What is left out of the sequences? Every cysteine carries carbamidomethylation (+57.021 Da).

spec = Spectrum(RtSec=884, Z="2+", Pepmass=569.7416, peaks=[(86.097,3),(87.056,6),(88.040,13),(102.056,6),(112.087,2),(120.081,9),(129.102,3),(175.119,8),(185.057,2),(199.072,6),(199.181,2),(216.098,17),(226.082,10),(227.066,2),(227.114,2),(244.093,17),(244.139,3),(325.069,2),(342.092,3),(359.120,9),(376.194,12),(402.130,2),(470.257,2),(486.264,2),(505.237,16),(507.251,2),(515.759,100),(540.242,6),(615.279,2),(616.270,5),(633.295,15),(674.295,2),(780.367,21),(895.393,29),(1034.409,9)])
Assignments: {"87.056": "a1", "88.040": "imm. D", "102.056": "imm. E", "112.087": "imm. R-NH3", "120.081": "imm. F", "175.119": "y1", "216.098": "a2", "226.082": "b2-H2O", "227.066": "b2-NH3", "244.093": "b2", "342.092": "b3-NH3", "359.120": "b3", "376.194": "y3", "505.237": "y4", "615.279": "y5-H2O", "616.270": "y5-NH3", "633.295": "y5", "780.367": "y6", "895.393": "y7"}
ID: NEDFQESNR, very high, 99%
Monoisotopic mass: 1137.4687 Da; Intensity explained: 57%; Bond coverage: 6 of 8; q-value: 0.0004

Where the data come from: Source species: Homo sapiens. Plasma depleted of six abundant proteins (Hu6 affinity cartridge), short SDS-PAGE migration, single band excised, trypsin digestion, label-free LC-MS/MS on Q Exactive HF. Recorded for this sample: material: depleted plasma; treatment: adalimumab; clinical group: axial spondyloarthritis, responder. Peptides were produced with trypsin as the protease. The experiment used Q Exactive HF as its mass spectrometer.